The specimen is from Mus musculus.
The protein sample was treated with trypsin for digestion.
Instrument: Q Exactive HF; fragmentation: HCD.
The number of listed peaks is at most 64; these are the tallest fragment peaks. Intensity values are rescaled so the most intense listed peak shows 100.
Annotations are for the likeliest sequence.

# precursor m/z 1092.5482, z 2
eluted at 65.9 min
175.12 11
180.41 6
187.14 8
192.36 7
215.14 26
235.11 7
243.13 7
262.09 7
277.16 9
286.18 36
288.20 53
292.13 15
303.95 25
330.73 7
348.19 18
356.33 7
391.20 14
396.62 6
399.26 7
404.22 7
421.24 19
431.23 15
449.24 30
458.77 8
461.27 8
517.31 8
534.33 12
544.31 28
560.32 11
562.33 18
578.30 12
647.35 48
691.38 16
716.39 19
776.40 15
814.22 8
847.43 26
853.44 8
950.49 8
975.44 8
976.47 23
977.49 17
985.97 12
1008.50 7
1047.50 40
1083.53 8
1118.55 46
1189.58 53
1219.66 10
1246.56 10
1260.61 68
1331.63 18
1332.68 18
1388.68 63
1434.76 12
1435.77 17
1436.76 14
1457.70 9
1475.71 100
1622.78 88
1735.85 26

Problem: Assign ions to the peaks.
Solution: y7 560.32, y8 647.35, y9 776.40, y10 847.43, y11 976.47, y12 1047.50, y13 1118.55, y14 1189.58, y15 1260.61, y16 1331.63, y17 1388.68, y18 1475.71, y19 1622.78, y20 1735.85, b2 215.14, b3 286.18, b4 449.24, b5 562.33, b8 853.44, y18-H2O 1457.70, b4-H2O 431.23, b5-H2O 544.31, b6-H2O 691.38, b10-H2O 977.49, a2 187.14, a4 421.24, a5 534.33, parent-H2O++ 1083.53, internal AY 235.11, internal YL 277.16, internal FSG 292.13, internal LAY 348.19

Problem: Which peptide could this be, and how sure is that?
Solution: TLAYLFSGAAAAAEAESGGGGGKK [secure]

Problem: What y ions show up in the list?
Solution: y7, y8, y9, y10, y11, y12, y13, y14, y15, y16, y17, y18, y19 and y20.

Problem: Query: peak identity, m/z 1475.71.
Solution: The peak at m/z 1475.71 is y18: the last 18 residues (SGAAAAAEAESGGGGGKK), charge 1+.

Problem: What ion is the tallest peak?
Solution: Ion: y18. m/z: 1475.71. Corresponds to the last 18 residues (SGAAAAAEAESGGGGGKK), charge 1+.